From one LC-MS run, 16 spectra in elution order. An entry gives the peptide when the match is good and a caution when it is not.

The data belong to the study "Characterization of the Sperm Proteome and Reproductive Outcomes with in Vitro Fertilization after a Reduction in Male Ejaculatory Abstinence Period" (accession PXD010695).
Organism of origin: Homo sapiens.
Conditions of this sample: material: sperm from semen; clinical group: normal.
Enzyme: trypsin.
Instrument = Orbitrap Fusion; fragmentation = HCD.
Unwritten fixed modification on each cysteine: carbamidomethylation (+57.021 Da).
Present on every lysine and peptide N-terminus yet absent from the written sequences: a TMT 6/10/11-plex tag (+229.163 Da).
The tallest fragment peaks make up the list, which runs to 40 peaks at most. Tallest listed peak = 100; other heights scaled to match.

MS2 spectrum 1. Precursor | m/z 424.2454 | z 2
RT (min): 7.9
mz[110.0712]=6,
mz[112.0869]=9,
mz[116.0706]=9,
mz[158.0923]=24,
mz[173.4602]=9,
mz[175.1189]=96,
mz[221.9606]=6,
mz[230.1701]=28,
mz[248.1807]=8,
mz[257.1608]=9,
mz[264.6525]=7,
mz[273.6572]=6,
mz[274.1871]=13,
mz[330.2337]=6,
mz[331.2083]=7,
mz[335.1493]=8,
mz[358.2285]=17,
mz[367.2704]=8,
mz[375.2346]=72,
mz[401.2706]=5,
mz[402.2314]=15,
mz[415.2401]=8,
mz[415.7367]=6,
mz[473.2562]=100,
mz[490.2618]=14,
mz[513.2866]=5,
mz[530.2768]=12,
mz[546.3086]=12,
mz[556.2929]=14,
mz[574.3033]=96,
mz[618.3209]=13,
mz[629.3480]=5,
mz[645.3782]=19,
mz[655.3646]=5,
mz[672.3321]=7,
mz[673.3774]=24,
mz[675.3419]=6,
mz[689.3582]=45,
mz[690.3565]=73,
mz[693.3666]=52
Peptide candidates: no peptide assigned

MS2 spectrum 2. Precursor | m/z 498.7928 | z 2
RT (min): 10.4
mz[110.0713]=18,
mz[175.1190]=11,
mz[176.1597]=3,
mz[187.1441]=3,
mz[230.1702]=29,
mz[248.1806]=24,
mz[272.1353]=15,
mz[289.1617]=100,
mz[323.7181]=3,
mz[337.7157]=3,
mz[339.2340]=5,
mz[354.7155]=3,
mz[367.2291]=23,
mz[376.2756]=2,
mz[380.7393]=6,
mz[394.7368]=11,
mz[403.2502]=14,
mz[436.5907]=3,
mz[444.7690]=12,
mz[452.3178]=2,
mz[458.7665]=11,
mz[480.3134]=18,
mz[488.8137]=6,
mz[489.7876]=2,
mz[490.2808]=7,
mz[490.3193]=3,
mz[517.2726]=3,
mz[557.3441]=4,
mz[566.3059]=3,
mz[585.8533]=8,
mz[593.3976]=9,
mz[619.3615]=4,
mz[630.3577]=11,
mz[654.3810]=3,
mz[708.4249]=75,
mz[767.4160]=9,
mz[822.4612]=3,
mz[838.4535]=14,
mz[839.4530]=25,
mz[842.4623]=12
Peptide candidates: none found

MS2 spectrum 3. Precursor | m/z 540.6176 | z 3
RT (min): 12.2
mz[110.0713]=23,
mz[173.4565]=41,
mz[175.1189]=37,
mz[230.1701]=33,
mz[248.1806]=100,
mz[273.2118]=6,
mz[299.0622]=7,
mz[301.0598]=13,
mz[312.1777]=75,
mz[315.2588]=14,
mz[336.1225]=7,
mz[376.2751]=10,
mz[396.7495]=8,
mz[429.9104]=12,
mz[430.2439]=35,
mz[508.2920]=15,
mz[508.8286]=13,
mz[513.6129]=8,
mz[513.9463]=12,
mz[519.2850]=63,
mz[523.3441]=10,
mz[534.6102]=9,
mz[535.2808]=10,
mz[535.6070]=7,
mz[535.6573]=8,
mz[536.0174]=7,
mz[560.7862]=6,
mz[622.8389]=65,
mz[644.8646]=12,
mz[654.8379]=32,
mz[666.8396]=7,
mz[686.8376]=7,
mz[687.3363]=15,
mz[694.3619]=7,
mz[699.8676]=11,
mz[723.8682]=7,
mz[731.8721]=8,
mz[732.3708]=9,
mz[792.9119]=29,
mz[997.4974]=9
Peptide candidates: no reliable match

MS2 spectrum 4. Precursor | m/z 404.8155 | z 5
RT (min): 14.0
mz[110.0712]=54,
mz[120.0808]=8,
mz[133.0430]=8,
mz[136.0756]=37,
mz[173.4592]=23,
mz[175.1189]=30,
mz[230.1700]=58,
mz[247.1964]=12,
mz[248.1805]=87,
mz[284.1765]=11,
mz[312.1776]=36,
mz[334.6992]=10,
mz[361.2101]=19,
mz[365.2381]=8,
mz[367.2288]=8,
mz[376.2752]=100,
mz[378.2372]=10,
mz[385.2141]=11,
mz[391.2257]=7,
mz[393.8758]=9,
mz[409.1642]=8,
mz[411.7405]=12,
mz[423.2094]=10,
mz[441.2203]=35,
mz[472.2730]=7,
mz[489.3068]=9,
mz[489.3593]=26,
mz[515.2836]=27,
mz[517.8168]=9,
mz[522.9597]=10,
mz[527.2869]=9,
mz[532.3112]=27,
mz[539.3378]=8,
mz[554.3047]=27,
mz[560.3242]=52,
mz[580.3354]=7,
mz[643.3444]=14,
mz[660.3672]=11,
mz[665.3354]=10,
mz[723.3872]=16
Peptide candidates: unknown

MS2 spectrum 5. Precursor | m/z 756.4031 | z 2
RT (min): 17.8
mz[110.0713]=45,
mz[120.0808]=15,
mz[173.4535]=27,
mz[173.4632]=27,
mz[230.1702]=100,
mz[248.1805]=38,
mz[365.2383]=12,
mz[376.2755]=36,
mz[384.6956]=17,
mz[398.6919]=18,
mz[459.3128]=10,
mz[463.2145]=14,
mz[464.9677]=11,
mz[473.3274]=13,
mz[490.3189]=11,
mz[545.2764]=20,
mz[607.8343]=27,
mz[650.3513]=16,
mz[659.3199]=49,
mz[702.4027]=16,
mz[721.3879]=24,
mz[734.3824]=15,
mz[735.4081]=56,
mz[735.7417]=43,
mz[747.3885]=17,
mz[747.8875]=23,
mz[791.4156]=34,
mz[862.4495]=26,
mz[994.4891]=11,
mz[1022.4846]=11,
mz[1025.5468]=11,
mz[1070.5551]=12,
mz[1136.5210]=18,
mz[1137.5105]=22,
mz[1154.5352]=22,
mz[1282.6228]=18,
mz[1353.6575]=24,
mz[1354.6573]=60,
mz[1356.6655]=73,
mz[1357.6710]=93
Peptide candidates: unknown

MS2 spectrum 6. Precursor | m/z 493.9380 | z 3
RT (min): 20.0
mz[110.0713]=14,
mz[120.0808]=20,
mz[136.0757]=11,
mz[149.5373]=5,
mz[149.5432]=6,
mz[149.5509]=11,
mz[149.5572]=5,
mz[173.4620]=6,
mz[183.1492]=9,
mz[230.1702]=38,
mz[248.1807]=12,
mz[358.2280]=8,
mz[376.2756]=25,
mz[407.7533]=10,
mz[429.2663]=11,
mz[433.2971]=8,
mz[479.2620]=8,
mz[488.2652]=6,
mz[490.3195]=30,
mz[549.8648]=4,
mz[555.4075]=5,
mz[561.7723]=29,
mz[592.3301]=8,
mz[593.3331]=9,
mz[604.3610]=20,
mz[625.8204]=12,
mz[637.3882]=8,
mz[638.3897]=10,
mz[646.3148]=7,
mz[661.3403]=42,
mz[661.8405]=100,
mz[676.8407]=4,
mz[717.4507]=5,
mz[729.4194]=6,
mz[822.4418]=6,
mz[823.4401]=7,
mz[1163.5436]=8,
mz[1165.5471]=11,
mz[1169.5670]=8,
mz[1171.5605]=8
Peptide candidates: unassigned

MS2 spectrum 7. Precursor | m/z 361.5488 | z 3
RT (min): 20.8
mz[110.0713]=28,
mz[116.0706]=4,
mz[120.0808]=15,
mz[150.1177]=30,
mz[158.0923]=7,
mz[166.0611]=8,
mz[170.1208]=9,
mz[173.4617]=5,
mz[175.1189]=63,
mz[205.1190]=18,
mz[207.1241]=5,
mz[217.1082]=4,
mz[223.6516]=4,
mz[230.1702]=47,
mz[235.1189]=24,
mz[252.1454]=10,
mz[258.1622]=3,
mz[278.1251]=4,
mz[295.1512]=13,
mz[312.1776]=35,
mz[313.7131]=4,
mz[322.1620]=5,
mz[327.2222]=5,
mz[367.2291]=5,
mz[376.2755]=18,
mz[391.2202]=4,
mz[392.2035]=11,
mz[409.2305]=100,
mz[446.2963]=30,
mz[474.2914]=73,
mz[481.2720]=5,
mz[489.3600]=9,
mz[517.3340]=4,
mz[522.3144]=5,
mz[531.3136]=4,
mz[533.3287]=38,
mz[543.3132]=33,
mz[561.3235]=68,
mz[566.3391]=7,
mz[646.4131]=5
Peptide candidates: unassigned

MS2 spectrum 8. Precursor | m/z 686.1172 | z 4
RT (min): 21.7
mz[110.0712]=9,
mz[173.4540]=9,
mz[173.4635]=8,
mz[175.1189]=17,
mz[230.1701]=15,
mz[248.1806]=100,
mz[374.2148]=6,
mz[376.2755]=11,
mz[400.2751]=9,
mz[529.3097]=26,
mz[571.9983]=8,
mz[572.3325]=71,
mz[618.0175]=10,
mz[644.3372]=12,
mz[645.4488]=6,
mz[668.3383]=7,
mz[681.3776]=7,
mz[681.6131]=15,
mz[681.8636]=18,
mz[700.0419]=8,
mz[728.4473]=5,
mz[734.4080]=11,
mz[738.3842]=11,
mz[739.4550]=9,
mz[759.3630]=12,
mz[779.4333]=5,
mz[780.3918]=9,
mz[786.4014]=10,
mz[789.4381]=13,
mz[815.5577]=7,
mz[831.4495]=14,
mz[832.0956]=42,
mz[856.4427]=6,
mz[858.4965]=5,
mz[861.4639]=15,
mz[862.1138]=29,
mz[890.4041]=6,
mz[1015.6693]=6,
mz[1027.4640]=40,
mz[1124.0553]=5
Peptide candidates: not identified

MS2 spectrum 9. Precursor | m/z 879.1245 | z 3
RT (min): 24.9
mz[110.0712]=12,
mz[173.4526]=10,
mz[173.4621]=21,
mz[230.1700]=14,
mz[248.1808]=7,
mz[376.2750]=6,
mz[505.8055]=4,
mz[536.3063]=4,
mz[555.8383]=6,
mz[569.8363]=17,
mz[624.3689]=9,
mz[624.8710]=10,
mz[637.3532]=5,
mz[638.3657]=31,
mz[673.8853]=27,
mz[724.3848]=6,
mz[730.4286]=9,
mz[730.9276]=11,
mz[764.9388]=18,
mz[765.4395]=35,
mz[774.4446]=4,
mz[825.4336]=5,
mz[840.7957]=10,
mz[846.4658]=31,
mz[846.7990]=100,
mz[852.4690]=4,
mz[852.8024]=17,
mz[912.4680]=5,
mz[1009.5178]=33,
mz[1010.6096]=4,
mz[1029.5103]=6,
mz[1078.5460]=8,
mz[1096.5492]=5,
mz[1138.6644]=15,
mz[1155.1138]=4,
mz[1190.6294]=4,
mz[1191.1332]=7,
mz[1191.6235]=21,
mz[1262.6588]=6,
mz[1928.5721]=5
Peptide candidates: not identified

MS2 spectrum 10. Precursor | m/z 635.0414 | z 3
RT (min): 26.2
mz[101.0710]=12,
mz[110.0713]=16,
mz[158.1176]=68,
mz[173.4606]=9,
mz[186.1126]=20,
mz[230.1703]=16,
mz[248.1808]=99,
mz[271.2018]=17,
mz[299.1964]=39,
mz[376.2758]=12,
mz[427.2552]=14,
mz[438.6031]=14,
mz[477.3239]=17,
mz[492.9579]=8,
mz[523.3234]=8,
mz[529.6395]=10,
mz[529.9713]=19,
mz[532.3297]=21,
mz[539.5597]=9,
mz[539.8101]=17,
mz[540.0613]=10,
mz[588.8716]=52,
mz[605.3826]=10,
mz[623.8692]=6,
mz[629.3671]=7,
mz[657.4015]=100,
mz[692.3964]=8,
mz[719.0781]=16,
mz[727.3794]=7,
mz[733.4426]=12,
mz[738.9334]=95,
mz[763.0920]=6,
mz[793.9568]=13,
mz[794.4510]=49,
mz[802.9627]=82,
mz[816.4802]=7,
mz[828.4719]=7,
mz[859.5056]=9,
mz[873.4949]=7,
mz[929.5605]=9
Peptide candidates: no reliable match

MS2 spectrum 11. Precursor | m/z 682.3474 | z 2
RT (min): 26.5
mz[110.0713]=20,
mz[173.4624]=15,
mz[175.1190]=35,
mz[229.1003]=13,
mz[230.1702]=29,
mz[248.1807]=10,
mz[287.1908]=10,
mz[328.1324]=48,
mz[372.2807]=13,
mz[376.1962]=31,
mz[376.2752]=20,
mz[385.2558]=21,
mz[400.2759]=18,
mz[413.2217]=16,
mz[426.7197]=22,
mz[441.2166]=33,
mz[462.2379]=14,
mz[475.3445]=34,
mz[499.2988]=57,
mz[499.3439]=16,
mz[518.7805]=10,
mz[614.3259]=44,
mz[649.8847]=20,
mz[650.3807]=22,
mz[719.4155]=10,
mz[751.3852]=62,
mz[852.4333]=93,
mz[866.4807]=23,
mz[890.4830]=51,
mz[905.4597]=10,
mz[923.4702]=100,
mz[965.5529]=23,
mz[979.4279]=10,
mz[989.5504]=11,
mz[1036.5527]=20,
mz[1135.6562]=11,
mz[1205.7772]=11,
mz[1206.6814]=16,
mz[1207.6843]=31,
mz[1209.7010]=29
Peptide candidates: unidentified
Part of the spectrum fits: GIVFEDVK, 2+, precursor 682.92. Ions: y1 376.2752, b2 400.2759, y2 475.3445, b3 499.3439, y4 719.4155, y5 866.4807, b6 890.4830, y6 965.5529, b7 989.5504

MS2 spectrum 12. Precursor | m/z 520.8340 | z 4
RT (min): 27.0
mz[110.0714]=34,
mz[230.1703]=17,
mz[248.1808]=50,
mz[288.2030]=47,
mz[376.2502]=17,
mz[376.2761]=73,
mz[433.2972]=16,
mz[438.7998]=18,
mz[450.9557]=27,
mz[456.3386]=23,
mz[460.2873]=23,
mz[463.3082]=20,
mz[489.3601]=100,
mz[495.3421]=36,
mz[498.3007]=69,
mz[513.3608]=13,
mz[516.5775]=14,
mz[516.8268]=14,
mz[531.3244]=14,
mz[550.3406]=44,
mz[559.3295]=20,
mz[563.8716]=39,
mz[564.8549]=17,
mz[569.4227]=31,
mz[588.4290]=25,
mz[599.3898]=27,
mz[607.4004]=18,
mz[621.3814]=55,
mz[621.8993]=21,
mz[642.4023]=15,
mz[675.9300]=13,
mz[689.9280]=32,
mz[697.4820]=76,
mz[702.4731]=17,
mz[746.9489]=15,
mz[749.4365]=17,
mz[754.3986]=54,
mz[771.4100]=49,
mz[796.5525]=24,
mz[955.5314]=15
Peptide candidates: none found

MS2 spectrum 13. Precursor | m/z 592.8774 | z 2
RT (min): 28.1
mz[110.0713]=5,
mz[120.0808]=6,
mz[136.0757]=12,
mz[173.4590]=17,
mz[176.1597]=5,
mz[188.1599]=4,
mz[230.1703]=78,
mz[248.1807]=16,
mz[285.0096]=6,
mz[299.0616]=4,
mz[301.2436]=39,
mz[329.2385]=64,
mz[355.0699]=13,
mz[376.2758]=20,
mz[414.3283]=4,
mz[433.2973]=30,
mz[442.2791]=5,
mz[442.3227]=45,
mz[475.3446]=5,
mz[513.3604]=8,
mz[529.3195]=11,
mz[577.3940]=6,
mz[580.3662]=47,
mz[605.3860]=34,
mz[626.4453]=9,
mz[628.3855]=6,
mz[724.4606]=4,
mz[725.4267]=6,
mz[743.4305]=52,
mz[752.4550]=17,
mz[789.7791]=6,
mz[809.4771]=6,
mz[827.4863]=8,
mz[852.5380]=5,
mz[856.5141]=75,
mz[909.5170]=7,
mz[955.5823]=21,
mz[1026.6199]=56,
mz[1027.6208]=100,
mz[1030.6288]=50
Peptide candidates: not identified

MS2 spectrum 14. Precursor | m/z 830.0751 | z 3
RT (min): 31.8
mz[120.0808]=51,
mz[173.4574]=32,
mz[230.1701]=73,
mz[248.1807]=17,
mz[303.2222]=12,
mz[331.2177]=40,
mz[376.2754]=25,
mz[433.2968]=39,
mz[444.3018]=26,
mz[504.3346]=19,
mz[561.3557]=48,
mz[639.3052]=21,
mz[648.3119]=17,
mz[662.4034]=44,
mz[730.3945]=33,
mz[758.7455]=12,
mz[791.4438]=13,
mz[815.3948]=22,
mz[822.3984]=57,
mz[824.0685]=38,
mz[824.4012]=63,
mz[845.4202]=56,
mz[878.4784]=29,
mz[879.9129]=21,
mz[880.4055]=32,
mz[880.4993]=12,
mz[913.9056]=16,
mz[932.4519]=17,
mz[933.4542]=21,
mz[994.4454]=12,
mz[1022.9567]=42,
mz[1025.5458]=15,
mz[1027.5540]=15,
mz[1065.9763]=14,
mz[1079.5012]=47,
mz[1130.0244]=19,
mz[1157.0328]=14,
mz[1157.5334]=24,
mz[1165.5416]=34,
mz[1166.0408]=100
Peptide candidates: none found

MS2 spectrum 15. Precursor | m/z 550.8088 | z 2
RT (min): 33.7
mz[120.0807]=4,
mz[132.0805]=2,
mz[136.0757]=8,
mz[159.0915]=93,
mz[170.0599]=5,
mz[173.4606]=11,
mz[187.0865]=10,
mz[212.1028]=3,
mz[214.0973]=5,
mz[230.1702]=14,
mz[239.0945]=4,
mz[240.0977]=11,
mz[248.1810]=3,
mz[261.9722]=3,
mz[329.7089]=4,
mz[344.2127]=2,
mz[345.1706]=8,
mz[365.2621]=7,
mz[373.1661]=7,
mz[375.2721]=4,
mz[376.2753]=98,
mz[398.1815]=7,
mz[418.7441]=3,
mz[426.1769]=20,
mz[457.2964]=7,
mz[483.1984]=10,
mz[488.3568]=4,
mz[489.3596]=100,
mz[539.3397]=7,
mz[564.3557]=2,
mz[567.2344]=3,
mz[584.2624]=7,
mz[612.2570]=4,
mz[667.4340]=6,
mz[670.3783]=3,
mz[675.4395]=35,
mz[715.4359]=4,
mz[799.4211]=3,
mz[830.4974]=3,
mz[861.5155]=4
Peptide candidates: none found

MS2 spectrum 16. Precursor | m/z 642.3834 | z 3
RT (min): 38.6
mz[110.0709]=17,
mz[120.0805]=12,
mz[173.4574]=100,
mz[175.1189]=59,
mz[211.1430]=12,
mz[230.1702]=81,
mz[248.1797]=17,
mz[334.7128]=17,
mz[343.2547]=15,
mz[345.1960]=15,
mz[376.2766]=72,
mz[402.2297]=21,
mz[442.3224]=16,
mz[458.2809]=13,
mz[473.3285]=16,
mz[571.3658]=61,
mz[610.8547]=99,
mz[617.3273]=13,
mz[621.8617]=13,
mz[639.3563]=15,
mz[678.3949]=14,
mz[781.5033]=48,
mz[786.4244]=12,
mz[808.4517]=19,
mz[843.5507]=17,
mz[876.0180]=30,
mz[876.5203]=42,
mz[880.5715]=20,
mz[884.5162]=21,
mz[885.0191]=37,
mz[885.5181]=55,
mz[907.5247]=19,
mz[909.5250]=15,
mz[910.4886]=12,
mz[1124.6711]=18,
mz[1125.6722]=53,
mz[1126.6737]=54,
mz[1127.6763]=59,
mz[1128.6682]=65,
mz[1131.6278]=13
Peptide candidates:
- DIIPLVLEFLRPDR | moderate
What each peak is:
  230.1702 tag ion
  571.3658 b3
  175.1189 y1
  781.5033 b5
  876.5203 b13^2 iso1
  876.0180 b13^2
  402.2297 y6^2
  880.5715 b6
  345.1960 b1
  639.3563 y5-NH3
  458.2809 b2
  786.4244 y6-NH3
  120.0805 imm F